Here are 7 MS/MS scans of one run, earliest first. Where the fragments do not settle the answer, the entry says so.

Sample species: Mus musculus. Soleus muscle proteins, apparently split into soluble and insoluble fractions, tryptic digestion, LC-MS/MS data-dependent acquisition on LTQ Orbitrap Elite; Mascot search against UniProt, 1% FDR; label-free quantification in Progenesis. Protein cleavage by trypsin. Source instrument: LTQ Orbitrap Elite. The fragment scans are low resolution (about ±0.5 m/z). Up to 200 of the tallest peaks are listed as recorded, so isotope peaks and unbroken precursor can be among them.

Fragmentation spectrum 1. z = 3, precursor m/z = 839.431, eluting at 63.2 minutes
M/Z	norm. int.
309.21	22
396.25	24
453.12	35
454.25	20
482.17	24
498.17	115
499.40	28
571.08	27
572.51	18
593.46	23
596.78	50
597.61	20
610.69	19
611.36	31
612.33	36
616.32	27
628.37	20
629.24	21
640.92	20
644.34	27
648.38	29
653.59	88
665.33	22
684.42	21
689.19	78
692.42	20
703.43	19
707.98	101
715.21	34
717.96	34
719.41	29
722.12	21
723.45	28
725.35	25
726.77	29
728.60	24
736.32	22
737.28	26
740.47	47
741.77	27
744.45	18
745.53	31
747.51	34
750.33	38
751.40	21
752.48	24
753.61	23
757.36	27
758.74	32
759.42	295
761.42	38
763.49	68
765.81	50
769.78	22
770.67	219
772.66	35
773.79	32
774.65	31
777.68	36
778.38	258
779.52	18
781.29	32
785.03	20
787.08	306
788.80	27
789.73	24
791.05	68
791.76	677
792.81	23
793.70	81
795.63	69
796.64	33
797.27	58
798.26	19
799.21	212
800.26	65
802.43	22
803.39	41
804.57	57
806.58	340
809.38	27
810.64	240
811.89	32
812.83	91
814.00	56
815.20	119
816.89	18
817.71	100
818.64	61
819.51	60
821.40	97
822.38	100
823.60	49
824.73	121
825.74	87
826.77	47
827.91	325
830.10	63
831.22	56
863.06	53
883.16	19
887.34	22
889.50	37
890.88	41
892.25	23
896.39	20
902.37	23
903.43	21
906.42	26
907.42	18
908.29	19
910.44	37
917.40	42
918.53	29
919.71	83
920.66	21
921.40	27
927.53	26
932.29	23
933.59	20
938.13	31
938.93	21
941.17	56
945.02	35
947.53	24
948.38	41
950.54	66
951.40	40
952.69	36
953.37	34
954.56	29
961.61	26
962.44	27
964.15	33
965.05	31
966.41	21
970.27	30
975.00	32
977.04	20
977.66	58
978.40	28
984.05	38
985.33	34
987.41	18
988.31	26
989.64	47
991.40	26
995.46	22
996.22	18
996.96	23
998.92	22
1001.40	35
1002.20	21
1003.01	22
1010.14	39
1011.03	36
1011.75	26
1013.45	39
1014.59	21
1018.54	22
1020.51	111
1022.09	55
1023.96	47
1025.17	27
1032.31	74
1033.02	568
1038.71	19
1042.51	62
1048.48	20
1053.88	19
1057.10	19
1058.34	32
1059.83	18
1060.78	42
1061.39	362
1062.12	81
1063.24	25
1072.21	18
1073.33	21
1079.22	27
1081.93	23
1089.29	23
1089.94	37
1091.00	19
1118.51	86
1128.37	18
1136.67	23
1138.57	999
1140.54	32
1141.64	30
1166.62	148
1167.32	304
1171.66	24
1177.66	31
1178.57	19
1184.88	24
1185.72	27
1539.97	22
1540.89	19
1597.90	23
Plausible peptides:
1) SPPNPENIAPGYSGPLK(+57.02)EIPPER (confidence 0.15)
2) (+57.02)-SPPNPENIAPGYSGPLKEIPPER (confidence 0.10)
3) SPPNPENIAPGYSGPLKE(+57.02)IPPER (confidence 0.05)
Measured neutral mass: 2515.271 Da
Annotated peaks (first sequence):
b(4)	396.25
y(4)	498.17
y(5)	611.36
y(19)^3	707.98
b(7)	736.32
y(21)^3	778.38
y(14)^2	799.21
y(22)^3	810.64
a(8)	821.40
y(8)-18	1020.51
y(19)^2	1061.39
y(20)^2 or y(9)-17	1118.51
y(21)^2	1166.62

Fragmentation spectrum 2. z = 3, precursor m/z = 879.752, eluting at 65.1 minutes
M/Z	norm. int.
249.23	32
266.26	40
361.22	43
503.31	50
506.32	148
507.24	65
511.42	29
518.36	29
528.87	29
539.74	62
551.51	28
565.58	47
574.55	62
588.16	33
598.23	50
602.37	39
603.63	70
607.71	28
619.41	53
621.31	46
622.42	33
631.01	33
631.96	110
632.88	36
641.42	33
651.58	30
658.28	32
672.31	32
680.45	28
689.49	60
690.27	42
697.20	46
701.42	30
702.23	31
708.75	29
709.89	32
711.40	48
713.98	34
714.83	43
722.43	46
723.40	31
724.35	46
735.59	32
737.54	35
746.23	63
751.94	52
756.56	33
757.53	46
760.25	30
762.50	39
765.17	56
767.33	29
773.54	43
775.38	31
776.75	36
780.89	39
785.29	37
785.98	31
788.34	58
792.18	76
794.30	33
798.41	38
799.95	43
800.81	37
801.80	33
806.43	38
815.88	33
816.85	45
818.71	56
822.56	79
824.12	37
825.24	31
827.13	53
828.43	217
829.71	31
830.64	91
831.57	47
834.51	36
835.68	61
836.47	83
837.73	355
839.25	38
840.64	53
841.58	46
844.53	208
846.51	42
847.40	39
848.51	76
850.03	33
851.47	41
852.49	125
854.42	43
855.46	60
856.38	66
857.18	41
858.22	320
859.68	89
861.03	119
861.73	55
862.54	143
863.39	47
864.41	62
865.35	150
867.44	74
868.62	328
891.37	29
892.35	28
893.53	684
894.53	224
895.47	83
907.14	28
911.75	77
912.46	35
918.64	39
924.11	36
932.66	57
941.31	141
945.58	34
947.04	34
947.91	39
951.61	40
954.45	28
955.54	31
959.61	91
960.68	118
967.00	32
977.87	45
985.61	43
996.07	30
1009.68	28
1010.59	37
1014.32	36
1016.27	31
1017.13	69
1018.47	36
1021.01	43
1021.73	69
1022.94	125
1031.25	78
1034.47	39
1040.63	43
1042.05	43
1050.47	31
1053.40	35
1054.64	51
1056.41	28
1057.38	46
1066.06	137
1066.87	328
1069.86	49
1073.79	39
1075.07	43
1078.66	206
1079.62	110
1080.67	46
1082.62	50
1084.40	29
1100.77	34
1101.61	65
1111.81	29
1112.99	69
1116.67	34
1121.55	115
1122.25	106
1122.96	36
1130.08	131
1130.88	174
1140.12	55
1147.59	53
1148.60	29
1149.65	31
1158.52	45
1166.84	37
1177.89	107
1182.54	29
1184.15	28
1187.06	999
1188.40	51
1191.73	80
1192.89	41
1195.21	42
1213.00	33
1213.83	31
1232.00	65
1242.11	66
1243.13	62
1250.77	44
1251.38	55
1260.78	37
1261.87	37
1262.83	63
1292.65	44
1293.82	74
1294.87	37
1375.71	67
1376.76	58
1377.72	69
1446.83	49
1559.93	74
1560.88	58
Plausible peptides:
1) HQIQSYTC(+57.02)EIDALK(+57.02)GTNDSLMR (confidence 0.70)
Measured neutral mass: 2636.234 Da
Annotated peaks:
b(2)	266.26
y(4)	506.32
y(5)	621.31
y(11)^2	631.96
y(7)	836.47
b(7)	858.22
y(8)	893.53
y(8) isotope	894.53
y(16)^2	941.31
b(8)	1018.47
y(17)^2	1022.94
y(18)^2	1066.06
b(18)^2	1066.87
y(9)	1078.66
y(9) isotope	1079.62
y(19)^2	1130.08
b(9)	1147.59
b(9) isotope	1148.60
y(20)-18^2	1177.89
y(20)^2	1187.06
y(10)	1191.73
y(10) isotope	1192.89
b(11)	1375.71
b(11) isotope	1376.76
y(12)	1377.72

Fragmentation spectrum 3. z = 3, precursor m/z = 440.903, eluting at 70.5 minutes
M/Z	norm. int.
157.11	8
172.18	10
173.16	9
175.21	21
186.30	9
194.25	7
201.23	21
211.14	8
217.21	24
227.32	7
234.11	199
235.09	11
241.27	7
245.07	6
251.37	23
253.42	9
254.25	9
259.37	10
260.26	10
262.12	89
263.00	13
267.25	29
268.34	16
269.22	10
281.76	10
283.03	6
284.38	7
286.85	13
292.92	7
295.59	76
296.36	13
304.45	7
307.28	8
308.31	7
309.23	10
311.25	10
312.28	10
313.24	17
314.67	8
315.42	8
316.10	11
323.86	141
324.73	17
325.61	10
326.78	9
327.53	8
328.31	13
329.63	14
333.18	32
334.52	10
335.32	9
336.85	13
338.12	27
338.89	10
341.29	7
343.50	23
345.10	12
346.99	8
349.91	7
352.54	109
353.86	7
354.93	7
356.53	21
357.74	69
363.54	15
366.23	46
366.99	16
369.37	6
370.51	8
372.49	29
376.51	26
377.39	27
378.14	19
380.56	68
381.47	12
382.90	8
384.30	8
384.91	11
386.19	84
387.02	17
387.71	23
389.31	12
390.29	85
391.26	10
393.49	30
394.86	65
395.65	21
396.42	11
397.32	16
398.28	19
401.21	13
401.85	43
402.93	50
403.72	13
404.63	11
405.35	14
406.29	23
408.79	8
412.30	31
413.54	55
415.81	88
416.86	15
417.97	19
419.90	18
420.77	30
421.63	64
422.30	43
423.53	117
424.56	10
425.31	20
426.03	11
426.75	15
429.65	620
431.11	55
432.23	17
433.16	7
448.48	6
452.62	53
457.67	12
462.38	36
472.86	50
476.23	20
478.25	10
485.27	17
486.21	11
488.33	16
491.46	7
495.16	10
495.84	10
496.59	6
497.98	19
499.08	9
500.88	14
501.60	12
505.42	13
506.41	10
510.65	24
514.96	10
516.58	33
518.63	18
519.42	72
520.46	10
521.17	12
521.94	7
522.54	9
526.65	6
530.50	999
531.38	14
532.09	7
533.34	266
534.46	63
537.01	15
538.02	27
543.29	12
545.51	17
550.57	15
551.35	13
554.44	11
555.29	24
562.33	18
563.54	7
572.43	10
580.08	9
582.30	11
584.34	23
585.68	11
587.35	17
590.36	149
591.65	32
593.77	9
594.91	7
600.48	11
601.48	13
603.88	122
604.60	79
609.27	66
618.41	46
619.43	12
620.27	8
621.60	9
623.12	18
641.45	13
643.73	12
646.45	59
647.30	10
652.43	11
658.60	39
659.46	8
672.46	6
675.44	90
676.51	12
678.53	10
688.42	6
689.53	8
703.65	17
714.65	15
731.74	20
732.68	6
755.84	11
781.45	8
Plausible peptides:
1) NFDKILAE(+57.02)WK (confidence 0.35)
2) NFDK(+57.02)ILAEWK (confidence 0.20)
3) NFDKILAEWK(+57.02) (confidence 0.15)
Measured neutral mass: 1319.687 Da
Annotated peaks (first sequence):
a(2)	234.11
b(2)	262.12
y(2)	333.18
y(5)^2	352.54
y(3)	519.42
y(3) isotope	520.46
y(8)^2	530.50
y(4)	590.36
y(9)^2	603.88
b(5)	618.41
b(5) isotope	619.43

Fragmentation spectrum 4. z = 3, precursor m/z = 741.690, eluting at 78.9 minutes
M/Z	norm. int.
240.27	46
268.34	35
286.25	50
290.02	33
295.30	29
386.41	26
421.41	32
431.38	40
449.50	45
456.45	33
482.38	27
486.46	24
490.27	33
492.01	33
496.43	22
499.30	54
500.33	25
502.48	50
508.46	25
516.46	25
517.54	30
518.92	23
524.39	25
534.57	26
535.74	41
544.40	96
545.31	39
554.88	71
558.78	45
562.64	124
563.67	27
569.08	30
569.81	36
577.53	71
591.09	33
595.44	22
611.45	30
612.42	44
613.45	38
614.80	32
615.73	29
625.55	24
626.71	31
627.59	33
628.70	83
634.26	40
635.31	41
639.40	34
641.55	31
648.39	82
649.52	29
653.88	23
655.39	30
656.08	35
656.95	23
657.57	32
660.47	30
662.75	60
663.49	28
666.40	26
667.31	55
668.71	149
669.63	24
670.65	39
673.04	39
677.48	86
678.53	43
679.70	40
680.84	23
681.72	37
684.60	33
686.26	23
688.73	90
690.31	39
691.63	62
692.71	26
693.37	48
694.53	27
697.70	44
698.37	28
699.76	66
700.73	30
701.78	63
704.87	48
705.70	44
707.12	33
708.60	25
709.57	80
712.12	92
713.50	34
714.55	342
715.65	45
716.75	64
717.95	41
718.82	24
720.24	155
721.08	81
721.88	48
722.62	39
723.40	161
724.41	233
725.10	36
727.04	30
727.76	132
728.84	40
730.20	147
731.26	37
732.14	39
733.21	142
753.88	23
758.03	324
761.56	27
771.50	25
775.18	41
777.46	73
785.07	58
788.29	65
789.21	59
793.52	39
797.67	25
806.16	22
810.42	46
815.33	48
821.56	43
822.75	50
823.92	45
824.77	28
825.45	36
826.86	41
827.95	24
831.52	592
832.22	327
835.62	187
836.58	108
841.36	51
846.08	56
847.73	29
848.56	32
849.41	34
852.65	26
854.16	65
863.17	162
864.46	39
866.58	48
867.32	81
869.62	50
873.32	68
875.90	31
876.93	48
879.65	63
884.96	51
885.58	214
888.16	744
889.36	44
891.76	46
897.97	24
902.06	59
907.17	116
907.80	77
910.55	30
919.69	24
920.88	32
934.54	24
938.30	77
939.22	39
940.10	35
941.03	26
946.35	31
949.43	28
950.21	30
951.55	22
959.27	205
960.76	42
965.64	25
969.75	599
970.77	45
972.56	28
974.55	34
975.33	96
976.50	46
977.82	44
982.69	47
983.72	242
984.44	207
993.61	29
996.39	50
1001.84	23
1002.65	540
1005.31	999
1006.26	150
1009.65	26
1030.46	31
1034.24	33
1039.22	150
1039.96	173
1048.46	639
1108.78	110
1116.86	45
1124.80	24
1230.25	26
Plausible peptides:
1) TLAYLFSGAQTAEAEASSGGAAK plus a sodium ion in place of a proton (+21.982 Da), site not determined (confidence 0.40)
Measured neutral mass: 2222.048 Da
Annotated peaks:
b(3)	286.25
y(6)	490.27
b(5)-18	544.40
b(5)-18 isotope	545.31
y(8)	648.39
y(8) isotope	649.52
b(13)^2	688.73
y(16)^2	714.55
y(17)^2	758.03
y(9)	777.46
y(18)^2	831.52
b(17)^2	867.32
y(19)^2	888.16
y(20)^2	969.75
y(21)^2	1005.31
b(22)^2	1039.22

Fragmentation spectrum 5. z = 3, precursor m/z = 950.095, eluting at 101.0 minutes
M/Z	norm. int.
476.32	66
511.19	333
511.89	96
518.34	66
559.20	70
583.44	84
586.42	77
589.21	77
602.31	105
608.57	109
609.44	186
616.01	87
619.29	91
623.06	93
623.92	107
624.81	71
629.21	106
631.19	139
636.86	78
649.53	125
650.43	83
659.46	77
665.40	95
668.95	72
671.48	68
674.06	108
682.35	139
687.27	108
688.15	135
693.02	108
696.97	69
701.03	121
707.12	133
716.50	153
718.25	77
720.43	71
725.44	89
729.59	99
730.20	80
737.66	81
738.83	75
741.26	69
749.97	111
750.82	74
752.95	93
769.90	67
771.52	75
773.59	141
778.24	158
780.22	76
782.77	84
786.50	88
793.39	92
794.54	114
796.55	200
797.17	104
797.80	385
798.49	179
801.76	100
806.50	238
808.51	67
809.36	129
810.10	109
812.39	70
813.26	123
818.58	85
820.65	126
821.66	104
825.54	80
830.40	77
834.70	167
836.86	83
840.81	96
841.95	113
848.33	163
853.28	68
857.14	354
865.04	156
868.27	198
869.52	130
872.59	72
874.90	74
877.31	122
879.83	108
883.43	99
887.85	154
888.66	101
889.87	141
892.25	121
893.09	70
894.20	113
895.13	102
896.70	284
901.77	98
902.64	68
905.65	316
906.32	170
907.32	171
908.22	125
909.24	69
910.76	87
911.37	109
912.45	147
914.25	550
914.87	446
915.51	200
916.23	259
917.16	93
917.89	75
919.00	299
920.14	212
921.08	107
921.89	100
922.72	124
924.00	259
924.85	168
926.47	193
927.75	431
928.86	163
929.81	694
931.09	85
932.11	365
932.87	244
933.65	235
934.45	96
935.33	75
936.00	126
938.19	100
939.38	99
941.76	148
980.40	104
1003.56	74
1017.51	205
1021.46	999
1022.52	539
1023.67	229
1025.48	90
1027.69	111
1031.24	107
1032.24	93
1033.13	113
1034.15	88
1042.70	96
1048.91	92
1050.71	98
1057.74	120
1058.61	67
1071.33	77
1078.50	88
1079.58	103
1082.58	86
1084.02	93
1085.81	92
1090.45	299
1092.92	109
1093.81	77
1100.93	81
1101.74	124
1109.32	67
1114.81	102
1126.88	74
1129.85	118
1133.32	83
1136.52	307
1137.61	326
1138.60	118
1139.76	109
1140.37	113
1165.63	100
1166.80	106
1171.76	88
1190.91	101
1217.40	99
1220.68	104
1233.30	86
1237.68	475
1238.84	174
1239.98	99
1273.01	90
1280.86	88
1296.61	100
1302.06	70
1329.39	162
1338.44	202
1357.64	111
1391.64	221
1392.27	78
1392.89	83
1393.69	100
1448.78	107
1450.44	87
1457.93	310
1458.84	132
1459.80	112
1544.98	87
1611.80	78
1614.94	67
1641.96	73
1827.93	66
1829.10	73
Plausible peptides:
1) LDW(+15.99)SHNFTNM(+15.99)LGYTDPQFTELMR (confidence 0.30)
2) LDWSH(+15.99)NFTNM(+15.99)LGYTDPQFTELMR (confidence 0.05)
Measured neutral mass: 2847.263 Da
Annotated peaks (first sequence):
y(8)^2	511.19
b(4)	518.34
y(11)^2	701.03
y(12)-18^2	720.43
y(12)^2	729.59
a(6)	741.26
y(6)	796.55
b(13)^2	806.50
b(14)^2	857.14
b(15)-18^2	905.65
b(15)^2	914.25
b(7) or y(15)^2	916.23
y(8)-18	1003.56
b(8)	1017.51
y(8)	1021.46
y(8) isotope	1022.52
y(9)	1136.52
y(10)	1237.68
y(10) isotope	1238.84
b(11)	1391.64
y(12)	1457.93
y(12) isotope	1458.84
b(13)	1611.80
b(15)	1827.93
b(15) isotope	1829.10

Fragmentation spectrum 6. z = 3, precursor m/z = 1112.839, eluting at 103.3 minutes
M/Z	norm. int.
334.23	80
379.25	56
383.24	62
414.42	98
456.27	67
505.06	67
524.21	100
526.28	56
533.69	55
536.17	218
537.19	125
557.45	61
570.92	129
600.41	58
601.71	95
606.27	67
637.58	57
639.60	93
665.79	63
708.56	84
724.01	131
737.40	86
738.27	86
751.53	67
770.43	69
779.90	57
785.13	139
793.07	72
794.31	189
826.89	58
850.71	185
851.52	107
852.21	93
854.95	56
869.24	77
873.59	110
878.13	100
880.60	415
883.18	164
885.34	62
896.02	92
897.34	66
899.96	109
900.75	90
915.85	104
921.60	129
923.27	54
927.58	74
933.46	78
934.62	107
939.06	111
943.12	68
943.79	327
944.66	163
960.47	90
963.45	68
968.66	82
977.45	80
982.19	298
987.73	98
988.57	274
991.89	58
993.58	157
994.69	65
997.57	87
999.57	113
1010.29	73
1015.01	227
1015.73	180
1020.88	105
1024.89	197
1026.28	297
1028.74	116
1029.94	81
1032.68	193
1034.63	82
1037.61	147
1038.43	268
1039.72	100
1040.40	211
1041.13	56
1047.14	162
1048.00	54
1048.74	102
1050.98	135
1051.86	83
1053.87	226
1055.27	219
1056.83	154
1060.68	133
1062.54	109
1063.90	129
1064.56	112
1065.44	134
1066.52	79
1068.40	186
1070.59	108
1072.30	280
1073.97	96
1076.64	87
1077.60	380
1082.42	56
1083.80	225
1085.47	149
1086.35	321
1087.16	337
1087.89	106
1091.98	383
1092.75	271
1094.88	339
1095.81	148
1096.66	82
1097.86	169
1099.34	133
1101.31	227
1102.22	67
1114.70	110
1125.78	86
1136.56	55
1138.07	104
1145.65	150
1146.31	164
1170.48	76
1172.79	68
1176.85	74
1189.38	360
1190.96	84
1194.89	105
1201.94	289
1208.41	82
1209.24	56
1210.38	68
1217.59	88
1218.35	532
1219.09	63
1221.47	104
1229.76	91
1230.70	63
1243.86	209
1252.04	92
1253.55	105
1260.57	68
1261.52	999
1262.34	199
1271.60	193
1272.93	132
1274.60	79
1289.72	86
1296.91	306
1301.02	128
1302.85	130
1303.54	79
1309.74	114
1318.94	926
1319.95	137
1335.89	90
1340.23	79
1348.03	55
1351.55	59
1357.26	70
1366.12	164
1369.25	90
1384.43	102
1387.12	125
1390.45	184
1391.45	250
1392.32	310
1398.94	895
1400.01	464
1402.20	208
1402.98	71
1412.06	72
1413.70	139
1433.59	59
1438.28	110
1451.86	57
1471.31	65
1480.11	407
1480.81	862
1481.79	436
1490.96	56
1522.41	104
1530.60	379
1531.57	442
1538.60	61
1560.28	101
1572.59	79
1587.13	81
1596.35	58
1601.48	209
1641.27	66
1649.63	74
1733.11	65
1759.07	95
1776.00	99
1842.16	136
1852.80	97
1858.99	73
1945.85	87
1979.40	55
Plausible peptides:
1) M(+15.99)ETYC(+57.02)NSGSTDTSSVIN(+0.98)AVTHALTAATPYTR (confidence 0.50)
2) M(+15.99)ETYC(+57.02)N(+0.98)SGSTDTSSVINAVTHALTAATPYTR (confidence 0.20)
Measured neutral mass: 3335.495 Da
Annotated peaks (first sequence):
y(4)	536.17
y(6)	708.56
y(8)	880.60
b(7)-17	885.34
y(18)^2	943.79
b(18)^2	968.66
y(19)^2	987.73
y(9)	993.58
y(9) isotope	994.69
y(10)	1064.56
b(20)^2	1068.40
y(22)^2	1146.31
y(23)^2	1189.38
y(24)^2	1218.35
y(25)^2	1261.52
y(12)	1302.85
y(26)^2	1318.94
b(27)-18^2	1392.32
y(27)^2	1398.94
y(28)^2	1480.11
y(29)^2	1530.60
b(29)^2	1531.57

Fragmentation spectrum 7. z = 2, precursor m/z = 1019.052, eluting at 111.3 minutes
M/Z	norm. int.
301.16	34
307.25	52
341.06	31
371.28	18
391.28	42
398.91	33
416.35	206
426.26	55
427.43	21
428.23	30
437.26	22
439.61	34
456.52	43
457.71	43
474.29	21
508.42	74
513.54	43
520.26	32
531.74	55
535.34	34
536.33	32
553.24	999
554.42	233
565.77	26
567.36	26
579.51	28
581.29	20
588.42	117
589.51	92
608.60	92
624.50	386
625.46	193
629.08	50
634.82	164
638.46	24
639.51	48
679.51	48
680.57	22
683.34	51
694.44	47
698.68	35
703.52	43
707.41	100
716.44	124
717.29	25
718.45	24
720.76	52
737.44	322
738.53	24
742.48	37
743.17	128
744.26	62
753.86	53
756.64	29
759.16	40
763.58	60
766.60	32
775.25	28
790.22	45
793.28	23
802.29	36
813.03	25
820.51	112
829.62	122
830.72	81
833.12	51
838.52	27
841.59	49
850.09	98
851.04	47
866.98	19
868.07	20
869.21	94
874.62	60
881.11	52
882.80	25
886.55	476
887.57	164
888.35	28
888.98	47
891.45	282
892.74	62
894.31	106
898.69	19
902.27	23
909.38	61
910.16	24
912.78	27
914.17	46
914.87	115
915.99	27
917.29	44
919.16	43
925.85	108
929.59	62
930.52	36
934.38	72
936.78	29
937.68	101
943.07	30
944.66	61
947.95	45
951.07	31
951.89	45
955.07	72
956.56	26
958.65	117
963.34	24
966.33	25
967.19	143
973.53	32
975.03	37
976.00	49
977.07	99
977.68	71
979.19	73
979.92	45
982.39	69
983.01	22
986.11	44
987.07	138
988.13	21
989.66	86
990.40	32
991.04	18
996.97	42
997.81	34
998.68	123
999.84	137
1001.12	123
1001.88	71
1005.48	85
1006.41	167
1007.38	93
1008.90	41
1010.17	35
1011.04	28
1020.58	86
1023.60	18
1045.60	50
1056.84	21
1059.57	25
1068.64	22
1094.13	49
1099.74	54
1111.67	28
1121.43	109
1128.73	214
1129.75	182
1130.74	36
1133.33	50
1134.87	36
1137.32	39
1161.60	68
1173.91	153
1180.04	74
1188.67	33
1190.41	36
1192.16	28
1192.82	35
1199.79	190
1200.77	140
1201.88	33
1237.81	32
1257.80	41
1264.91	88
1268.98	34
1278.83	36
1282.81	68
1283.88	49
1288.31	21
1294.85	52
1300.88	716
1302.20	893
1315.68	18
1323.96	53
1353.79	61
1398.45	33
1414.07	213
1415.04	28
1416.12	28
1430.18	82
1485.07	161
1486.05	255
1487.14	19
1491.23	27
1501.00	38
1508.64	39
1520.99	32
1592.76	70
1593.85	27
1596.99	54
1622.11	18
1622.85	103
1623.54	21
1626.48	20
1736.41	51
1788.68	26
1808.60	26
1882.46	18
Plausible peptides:
1) E(-18.01)VENVAITALEGLKGDLAGR (confidence 0.70)
2) EVE(-18.01)NVAITALEGLKGDLAGR (confidence 0.15)
Taxon: Mus musculus; Measured neutral mass: 2036.089 Da
Annotated peaks (first sequence):
y(4)	416.35
a(4)	426.26
b(4)-17	437.26
b(5)-18	535.34
b(5)	553.24
b(5) isotope	554.42
y(6)	588.42
b(6)	624.50
b(6) isotope	625.46
y(14)^2	707.41
y(7)	716.44
y(7) isotope	717.29
b(7)	737.44
b(7) isotope	738.53
y(15)^2	743.17
b(8)-18	820.51
y(8)	829.62
y(8) isotope	830.72
b(8)	838.52
y(9)	886.55
y(9) isotope	887.57
b(9)-18	891.45
y(10)-17	998.68
b(10)-17	1005.48
y(11)	1128.73
y(11) isotope	1129.75
y(12)	1199.79
y(12) isotope	1200.77
y(13)-18	1282.81
y(13)	1300.88
y(14)	1414.07
y(14) isotope	1415.04
y(15)	1485.07